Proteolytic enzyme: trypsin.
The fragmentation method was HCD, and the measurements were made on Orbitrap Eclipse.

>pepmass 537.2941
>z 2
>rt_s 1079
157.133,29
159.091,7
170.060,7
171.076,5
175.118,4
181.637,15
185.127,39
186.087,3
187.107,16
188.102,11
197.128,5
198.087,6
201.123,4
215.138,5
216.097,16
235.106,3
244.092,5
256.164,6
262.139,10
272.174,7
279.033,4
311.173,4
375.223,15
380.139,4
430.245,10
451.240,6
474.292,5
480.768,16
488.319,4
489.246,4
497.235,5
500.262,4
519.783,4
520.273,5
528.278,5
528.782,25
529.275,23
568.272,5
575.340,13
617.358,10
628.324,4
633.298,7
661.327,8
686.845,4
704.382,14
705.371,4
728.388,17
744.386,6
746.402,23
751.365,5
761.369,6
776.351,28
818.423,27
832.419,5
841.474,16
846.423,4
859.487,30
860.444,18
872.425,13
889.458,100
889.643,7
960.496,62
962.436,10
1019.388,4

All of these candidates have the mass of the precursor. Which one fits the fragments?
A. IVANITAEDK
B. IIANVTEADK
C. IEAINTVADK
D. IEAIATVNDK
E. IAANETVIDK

The answer is IAANETVIDK, option E. Matched b and y ions by option: 2 for A, 2 for B, 2 for C, 2 for D and 10 for E.

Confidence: 99%
Annotated peaks: y8 = 889.458; y9 = 960.496; b2 = 185.127; a2 = 157.133; y7 = 818.423; precursor-NH3++ = 528.782; int NE-CO = 216.097; y3 = 375.223; y6 = 704.382; y5 = 575.340; y8-NH3 = 872.425; y2 = 262.139; b3 = 256.164; int NE = 244.092; y4 = 474.292; int TV = 201.123; int AN = 186.087